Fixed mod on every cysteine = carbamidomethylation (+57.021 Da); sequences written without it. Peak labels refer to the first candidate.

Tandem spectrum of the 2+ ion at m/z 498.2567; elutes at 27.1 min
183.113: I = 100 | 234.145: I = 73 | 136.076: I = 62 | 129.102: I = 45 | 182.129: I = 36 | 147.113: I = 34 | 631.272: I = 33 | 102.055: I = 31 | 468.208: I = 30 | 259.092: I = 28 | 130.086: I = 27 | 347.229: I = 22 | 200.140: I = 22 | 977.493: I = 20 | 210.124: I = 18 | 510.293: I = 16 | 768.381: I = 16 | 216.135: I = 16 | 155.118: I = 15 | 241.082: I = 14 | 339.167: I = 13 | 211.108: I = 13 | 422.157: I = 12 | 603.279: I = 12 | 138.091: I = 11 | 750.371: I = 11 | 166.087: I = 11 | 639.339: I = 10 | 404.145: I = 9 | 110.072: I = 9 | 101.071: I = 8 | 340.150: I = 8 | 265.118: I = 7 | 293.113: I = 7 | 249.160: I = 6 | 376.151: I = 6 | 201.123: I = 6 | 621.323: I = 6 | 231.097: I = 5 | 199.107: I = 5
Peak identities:
y1 +K	147.113
y2 +S	234.145
y3 +L	347.229
y4 +Y	510.293
y5 +E	639.339
y6 +E	768.381
y1-H2O	129.102
y1-NH3	130.086
y2-H2O	216.135
y5-H2O	621.323
y6-H2O	750.371
b2-H2O	210.124
b2-NH3	211.108
b3-H2O	339.167
b3-NH3	340.150
b4-H2O	468.208
b5-H2O	631.272
a1	101.071
a2	200.140
internal-LS-H2O	183.113
internal-LS	201.123
internal-EE-CO	231.097
internal-EE-H2O	241.082
internal-EE	259.092
internal-EY-CO	265.118
internal-EY	293.113
internal-EEY-H2O	404.145
internal-EEY	422.157
E immonium	102.055
Y immonium	136.076
Top hit: QVEEYLSK (near certain, 99%)
Modified residues: none
Elemental formula: C44H70N10O16
Monoisotopic mass: 994.4971 Da
Precursor mass error: +1.7 ppm
Protein: Pyruvate, phosphate dikinase (ppdK, S6A7V9)
Protein positions: 70-77
Stretches of unproven order: Q1-V2

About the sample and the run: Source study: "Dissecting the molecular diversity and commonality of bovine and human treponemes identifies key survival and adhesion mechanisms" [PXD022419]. Sample details: organism: Treponema pedis; material: cell pellet. The proteins were cleaved with trypsin. Tandem mass spectra were obtained on Q Exactive.